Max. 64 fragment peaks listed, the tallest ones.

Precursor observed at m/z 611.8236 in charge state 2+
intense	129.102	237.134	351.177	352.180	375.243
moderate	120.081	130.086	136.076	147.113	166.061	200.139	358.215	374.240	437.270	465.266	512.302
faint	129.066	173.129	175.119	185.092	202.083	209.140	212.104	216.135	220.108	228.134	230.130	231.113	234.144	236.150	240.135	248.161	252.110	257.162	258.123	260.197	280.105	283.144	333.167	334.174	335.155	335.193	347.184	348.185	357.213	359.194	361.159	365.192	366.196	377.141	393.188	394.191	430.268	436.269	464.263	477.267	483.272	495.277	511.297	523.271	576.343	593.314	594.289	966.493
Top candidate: KQNDFITQTK
Estimated confidence: probable
Formula: C53H87N15O18
Calculated mass: 1221.6354 Da
Mass error: -2.2 ppm
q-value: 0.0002
From protein: Uncharacterized protein (TDE_2293, Q73KC5)
Stretches of unproven order: K1-Q2, N3-I6, T7-Q8
Assignments:
147.113	y1+
248.161	y2+
477.267	y4+
966.493	y8+
257.162	b2+
129.102	y1-H2O+
130.086	y1-NH3+
359.194	y3-NH3+
240.135	b2-NH3+
120.081	imm. F

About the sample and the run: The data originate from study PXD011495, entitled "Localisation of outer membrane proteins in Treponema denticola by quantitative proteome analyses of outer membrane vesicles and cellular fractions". The biological material was derived from Treponema denticola ATCC 35405. The sample: strain: ATCC 35405. Proteolytic enzyme: trypsin. Recorded on Q Exactive.